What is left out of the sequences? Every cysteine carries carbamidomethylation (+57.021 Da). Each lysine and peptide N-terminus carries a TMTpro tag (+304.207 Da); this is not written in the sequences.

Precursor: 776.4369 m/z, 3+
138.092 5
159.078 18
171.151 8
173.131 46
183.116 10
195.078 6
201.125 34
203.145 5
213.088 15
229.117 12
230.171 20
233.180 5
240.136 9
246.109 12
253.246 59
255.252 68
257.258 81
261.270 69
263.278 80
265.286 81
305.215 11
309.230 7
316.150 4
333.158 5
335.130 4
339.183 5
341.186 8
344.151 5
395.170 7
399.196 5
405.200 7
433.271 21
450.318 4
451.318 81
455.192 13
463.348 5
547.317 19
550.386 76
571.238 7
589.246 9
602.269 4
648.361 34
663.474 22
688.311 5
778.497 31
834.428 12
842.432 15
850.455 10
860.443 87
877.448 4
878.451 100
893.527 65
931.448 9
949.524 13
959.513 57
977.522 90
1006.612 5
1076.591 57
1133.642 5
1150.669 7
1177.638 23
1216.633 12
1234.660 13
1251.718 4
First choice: QNTETVVTGSLDDLVK [almost certain]
PTMs: only the fixed ones
Explained intensity: 57%
Neutral mass: 2326.289 Da
Stretches of unproven order: E4-T5
Annotation:
b5 878.451
b6 977.522
b5-H2O 860.443
y1 451.318
y2 550.386
y5 893.527
b6-H2O 959.513
b7 1076.591
b3 648.361
TV internal 201.125
y4 778.497
b8 1177.638
y3 663.474
b1 433.271
b2 547.317
TG internal 159.078
a6 949.524
b9 1234.660
LD internal 229.117
b9-H2O 1216.633
TGS internal 246.109
cleaved tag 305.215
a5 850.455
y8 1150.669
y6 1006.612
y8-NH3 1133.642
SLD internal 316.150
y9 1251.718

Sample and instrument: Sample: Cricetulus griseus. Sample details: run type: fraction series; strain: CHO-K1 GS; material: cells; extract: tryptic peptides, high pH reversed-phase fraction; fraction: fraction 2. Proteins were proteolysed with trypsin. The instrument used was timsTOF Pro.